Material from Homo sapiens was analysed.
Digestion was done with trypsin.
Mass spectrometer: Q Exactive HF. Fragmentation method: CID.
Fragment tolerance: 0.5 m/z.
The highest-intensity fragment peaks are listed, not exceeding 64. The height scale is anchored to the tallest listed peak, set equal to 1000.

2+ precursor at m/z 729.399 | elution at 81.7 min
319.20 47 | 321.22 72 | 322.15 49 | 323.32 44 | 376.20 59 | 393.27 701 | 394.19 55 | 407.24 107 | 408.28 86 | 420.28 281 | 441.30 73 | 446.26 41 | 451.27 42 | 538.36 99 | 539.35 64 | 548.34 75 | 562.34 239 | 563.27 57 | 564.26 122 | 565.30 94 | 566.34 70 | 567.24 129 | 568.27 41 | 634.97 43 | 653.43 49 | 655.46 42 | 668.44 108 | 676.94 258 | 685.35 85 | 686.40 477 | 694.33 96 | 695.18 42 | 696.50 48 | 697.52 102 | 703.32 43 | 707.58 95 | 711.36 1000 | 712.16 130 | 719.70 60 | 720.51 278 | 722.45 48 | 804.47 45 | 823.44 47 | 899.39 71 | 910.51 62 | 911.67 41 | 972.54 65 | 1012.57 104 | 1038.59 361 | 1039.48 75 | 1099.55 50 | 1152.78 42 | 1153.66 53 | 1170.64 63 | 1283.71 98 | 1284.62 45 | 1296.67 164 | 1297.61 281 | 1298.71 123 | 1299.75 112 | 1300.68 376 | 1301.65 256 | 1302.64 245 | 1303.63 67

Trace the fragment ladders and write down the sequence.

Precursor m/z 729.399 at 2+ works out to 1456.783 Da neutral mass.

Reading the y ions from the C-terminus, with water plus a proton (19.018) as the start:
y? 446.26: +427.24 = a gap, left open
y? 722.45: +276.19 = possibly E + F, or E + M(+15.99), or L/I + Y (order not shown)
y? 823.44: +100.99 = T
y? 910.51: +87.07 = S
y? 1038.59: +128.08 = Q
Last y -> MH+ (whole peptide): 419.20 = D with the terminal +304.21

b series (read from the N-terminus; start 1.007, a proton):
b1 420.28: +419.27 = D with the terminal +304.21
b2 548.34: +128.06 = Q
b? 899.39: +351.05 = a gap, left open
b? 1012.57: +113.18 = L/I
b? 1099.55: +86.98 = S
b? 1170.64: +71.09 = A
b? 1283.71: +113.07 = L/I
Last b ion to MH+ minus water: 156.07 = R

Across the two ladders, b 899.39 to the complement of y 722.45: 163.04 = Y

Assigned peptide [+304.2071]-DQSTYISAIR, theoretical mass 1456.785 Da. The mass differences alone cannot distinguish L from I.

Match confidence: confident, 99%
Labelled peaks:
| m/z | ion |
|---|---|
| 446.26 | y4 |
| 722.45 | y6 +YI |
| 823.44 | y7 +T |
| 910.51 | y8 +S |
| 1038.59 | y9 +Q |
| 420.28 | b1 +[+304.2071]-D |
| 548.34 | b2 +Q |
| 899.39 | b5 +STY |
| 1012.57 | b6 +I |
| 1099.55 | b7 +S |
| 1170.64 | b8 +A |
| 1283.71 | b9 +I |
| 1152.78 | b8-H2O |
| 1153.66 | b8-NH3 |
| 720.51 | p-H2O++ |
| 911.67 | y8 isotope |
| 1039.48 | y9 isotope |
| 1284.62 | b9 isotope |